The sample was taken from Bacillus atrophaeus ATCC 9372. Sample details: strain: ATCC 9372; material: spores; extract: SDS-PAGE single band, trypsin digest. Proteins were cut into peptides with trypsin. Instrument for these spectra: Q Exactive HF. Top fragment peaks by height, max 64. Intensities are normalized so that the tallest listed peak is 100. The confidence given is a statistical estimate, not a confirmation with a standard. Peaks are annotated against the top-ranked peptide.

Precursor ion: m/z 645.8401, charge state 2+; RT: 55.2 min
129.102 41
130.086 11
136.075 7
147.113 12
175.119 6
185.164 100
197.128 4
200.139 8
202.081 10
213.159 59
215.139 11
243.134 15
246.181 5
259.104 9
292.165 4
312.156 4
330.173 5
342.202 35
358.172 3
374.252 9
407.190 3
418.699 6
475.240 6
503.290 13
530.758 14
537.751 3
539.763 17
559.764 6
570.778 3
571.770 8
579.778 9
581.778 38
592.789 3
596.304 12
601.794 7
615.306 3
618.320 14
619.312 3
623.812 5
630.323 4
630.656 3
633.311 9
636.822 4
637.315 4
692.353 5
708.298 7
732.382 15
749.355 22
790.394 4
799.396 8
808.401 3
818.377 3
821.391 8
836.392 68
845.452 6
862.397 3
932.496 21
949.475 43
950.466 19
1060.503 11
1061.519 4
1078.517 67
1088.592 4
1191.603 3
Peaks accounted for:
129.102  y1-H2O
130.086  y1-NH3
147.113  y1
185.164  a2
213.159  b2
215.139  internal IE-CO
243.134  internal IE
342.202  b3
374.252  y3
418.699  y7++
475.240  y8++
503.290  y4
530.758  y9-H2O++
539.763  y9++
596.304  y10++
618.320  y5
749.355  y6
818.377  y7-H2O
836.392  y7
949.475  y8
1060.503  y9-H2O
1078.517  y9
1191.603  y10
Proposed peptides:
1. VIELSMDEARK: secure
Modifications: none; Molecular formula: C54H95N15O19S; Theoretical neutral mass: 1289.6649 Da; Mass error: +0.5 ppm; Intensity explained: 67%; Protein's organism: Bacillus atrophaeus; Residues the ladder does not order: A9-R10